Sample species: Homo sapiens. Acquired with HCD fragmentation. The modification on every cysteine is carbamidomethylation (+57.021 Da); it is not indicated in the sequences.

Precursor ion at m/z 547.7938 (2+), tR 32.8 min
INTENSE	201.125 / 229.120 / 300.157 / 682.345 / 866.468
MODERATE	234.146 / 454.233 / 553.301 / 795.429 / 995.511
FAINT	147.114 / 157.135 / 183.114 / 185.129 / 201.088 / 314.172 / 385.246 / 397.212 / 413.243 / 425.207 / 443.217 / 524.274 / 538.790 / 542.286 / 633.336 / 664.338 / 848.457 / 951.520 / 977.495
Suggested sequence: VEALEVGYSK
Reliability: 0.99
Other possibilities: none
Modified residues: none | Monoisotopic mass: 1093.5655 Da | Precursor mass error: +6.9 ppm | Matched intensity: 98% | Bond coverage: 9 of 9 | Species: Homo sapiens | Order taken from the database: none
Peak identities: 866.468 y8 | 229.120 b2 | 201.125 a2 | 300.157 b3 | 682.345 y6 | 795.429 y7 | 995.511 y9 | 553.301 y5 | 454.233 y4 | 234.146 y2 | 413.243 b4 | 385.246 a4 | 314.172 int EAL | 977.495 y9-H2O | 664.338 y6-H2O | 397.212 y3 | 185.129 int AL | 538.790 prec-H2O 2+ | 201.088 int EA | 443.217 int EALE | 542.286 b5 | 147.114 y1 | 157.135 int AL-CO | 848.457 y8-H2O | 524.274 b5-H2O